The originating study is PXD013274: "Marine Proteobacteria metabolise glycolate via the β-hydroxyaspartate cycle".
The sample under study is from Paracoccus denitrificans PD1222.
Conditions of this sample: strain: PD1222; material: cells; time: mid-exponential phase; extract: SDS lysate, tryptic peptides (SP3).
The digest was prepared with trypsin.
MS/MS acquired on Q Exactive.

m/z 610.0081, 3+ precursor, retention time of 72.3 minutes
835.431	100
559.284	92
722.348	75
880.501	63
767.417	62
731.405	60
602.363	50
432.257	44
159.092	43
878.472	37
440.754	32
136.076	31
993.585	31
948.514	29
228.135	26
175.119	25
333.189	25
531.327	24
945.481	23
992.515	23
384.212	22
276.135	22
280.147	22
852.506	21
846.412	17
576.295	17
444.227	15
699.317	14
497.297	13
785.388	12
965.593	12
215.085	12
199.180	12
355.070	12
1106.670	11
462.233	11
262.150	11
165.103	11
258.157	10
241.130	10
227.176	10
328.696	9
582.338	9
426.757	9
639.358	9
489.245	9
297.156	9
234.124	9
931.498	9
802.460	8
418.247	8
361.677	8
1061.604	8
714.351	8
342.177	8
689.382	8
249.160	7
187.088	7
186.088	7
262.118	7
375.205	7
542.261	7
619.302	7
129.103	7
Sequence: TRPGGLGQLIIYPEGTR
Confidence in the match: 99%
PTMs: none; Elemental formula: C81H134N24O24; Explained intensity: 57%; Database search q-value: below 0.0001; Protein match: 1-acyl-sn-glycerol-3-phosphate acyltransferase (Pden_2015, A1B3L3); Protein positions: 149-165; Measured neutral mass: 1827.002 Da; Residues the ladder does not order: T1-R2, P3-L6, G15-T16
Peak annotations: 136.076 imm. Y; 175.119 y1; 186.088 internal GQ; 199.180 internal LI-CO; 227.176 internal LI; 241.130 b2-NH3; 258.157 b2; 280.147 y5 2+; 333.189 y3; 361.677 y6 2+; 375.205 b8-H2O 2+; 384.212 b8 2+; 440.754 b9 2+; 462.233 y4; 497.297 b10 2+; 542.261 y5-NH3; 559.284 y5; 582.338 b6; 639.358 b7; 722.348 y6; 767.417 b8; 835.431 y7; 852.506 a9; 880.501 b9; 931.498 y8-NH3; 948.514 y8; 965.593 a10; 993.585 b10; 1061.604 y9; 1106.670 b11
Another precursor seems to contribute: GGLNFEAVGLSR [z=2] - 228.135 b3; 262.150 y2; 342.177 b4; 432.257 y4; 489.245 b5; 531.327 y5; 602.363 y6; 731.405 y7; 878.472 y8; 992.515 y9